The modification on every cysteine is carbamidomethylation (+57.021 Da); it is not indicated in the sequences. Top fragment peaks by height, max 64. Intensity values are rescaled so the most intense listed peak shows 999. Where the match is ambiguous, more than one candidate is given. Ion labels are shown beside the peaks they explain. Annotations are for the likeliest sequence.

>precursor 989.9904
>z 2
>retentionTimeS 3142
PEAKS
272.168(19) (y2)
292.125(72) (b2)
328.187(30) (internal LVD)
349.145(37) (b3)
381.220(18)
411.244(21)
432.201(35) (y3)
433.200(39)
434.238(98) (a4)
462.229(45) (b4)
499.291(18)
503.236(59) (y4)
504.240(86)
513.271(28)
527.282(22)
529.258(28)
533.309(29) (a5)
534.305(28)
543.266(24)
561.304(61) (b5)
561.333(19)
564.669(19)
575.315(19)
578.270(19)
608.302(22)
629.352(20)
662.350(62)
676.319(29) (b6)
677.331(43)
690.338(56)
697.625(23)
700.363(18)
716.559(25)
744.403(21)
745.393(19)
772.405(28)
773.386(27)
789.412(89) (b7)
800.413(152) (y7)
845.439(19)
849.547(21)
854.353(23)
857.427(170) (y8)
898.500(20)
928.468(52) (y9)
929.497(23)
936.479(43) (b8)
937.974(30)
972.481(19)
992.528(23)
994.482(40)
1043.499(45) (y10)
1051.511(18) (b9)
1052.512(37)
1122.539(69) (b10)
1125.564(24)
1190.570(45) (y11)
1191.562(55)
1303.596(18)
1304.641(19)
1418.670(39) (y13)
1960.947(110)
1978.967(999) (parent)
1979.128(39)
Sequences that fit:
  YQGLVDLFDAGPTVACPR, very strong
PTMs: only the fixed ones
Matched intensity: 64%
Protein's organism: Caulobacter vibrioides
Neutral mass: 1977.966 Da
Residues the ladder does not order: Y1-Q2, P12-V14, P17-R18

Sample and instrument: This sample is of Caulobacter vibrioides NA1000 origin. Experimental condition: strain: NA1000; medium: PYE. Protease for the digest: trypsin. What were the spectra measured on? timsTOF Pro.